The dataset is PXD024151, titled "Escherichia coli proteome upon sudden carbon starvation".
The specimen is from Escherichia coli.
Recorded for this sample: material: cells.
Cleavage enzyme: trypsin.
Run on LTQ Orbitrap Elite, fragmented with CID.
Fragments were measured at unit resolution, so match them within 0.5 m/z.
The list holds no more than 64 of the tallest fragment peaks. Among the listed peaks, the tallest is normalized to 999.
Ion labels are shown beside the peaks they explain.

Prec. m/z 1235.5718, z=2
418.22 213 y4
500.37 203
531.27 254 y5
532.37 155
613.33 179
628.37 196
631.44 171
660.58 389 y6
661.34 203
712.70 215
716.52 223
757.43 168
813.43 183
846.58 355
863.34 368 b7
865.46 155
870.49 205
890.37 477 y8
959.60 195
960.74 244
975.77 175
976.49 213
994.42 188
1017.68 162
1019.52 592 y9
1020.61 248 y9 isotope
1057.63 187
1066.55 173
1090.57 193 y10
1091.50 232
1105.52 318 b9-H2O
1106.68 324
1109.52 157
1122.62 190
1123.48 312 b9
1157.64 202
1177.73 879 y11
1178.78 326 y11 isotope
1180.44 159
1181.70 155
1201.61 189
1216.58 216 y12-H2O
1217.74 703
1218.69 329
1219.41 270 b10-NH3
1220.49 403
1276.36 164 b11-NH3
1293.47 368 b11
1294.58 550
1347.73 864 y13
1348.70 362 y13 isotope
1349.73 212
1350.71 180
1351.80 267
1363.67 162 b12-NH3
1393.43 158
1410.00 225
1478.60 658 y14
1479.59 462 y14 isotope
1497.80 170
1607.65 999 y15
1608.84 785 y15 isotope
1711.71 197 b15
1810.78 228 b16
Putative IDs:
#1 FANEC[+57.0215]QIEMLGSAEMVELAEAK 99%
Mods: carbamidomethylation on C5
Formula: C104H168N26O37S3
Monoisotopic mass: 2469.1226 Da
Share of listed intensity explained: 53%
Bond coverage: 11 of 21
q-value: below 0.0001
From protein: Glutamate racemase (murI, P63633)
Protein positions: 151-172
Species: Escherichia coli